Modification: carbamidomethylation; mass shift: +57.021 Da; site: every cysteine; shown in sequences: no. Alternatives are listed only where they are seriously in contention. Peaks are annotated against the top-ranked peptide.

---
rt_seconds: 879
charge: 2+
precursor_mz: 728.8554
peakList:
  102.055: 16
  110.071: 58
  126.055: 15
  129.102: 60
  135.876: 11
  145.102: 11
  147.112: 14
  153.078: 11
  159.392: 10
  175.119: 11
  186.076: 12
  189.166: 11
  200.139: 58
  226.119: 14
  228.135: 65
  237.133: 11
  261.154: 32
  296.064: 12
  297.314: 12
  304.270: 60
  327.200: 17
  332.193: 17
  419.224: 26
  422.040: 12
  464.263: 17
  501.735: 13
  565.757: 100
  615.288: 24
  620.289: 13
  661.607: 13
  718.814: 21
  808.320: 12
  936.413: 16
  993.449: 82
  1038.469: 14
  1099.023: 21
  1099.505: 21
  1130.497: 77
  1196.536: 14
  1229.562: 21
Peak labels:
m/z 147.112: y(1)
m/z 261.154: y(2)
m/z 332.193: y(3)
m/z 419.224: y(4)
m/z 936.413: y(9)
m/z 993.449: y(10)
m/z 1130.497: y(11)
m/z 565.757: y(11)²⁺
m/z 1229.562: y(12)
m/z 615.288: y(12)²⁺
m/z 228.135: b(2)
m/z 327.200: b(3)
m/z 464.263: b(4)
m/z 1038.469: b(10)
m/z 1196.536: b(12)
m/z 129.102: y(1)-H2O
m/z 200.139: a(2)
m/z 237.133: int VH
m/z 102.055: imm E
m/z 110.071: imm H
Interpretation: NIVHGSDSVESANK
P(correct): 99%
Modifications: none; Elemental formula: C59H97N19O24; Bond coverage: 8 of 13; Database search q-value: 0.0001; Protein: Nucleoside diphosphate kinase (TGGT1_295350, A0A125YXT7); Species: Toxoplasma gondii; Precursor neutral mass: 1455.696 Da; Order taken from the database: N1-I2, S6-E10

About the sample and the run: Biological source: Toxoplasma gondii GT1. The study characterises Daughter Cell Scaffold proteins (DCS1, DCS2, PP2A-B2/DCS3) needed for cytokinetic abscission in Toxoplasma gondii tachyzoites. HA-tagged auxin-degradable strains and the parental Tir1 strain were used in anti-HA co-immunoprecipitations, with input and bound fractions analysed by mass spectrometry to find interacting partners. Experimental condition: material: tachyzoites. Protease used: trypsin. The peptides were measured on Q Exactive.